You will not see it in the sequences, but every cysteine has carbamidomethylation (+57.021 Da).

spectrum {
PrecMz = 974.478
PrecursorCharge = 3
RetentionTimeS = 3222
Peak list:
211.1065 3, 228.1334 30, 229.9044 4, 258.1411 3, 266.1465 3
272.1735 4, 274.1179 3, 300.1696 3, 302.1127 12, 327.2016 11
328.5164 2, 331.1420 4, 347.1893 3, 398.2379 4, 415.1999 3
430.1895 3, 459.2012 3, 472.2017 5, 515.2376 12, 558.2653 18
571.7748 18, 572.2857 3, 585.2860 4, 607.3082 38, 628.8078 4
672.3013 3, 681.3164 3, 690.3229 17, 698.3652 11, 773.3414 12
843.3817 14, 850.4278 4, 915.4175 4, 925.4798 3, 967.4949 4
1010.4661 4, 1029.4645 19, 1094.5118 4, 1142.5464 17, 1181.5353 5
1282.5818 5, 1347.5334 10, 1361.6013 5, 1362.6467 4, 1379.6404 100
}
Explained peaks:
1379.6404 y13
607.3082 y5
228.1334 b2
1029.4645 b9
558.2653 b5
690.3229 y13^2
1142.5464 b10
843.3817 b8
698.3652 internal PGMWIL
327.2016 b3
1181.5353 y11
472.2017 internal PGMW
1282.5818 y12
585.2860 internal PGMWI
398.2379 b4
331.1420 internal VAC
1094.5118 y10
272.1735 internal WI-28
258.1411 y2-18
211.1065 b2-17
681.3164 y13-18^2
300.1696 internal WI
347.1893 y3
459.2012 internal QVAC
430.1895 internal PTSGS
Rank 1: VQVACPGMWILSTVPTSGSSQQPYAEK, probability 99%
Modifications: only the fixed ones | Molecular formula: C128H201N33O41S2 | Calculated monoisotopic mass: 2920.4099 Da | Backbone bonds with an ion: 13 of 26 | From protein: subtilisin (TGGT1_204050, S7UVC6) | Position in protein: 460-486 | Species: Toxoplasma gondii | Precursor neutral mass: 2920.412 Da

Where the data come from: The sample under study is from Toxoplasma gondii GT1. Toxoplasma gondii tachyzoites with the rhoptry kinase RON13 knocked down were compared with parental parasites. RON4 was immunoprecipitated and analysed by mass spectrometry to study the RON complex. The study aims to show how RON13 affects phosphorylation and invasion. Protein digestion was performed with trypsin. Acquisition was done on Q Exactive Plus.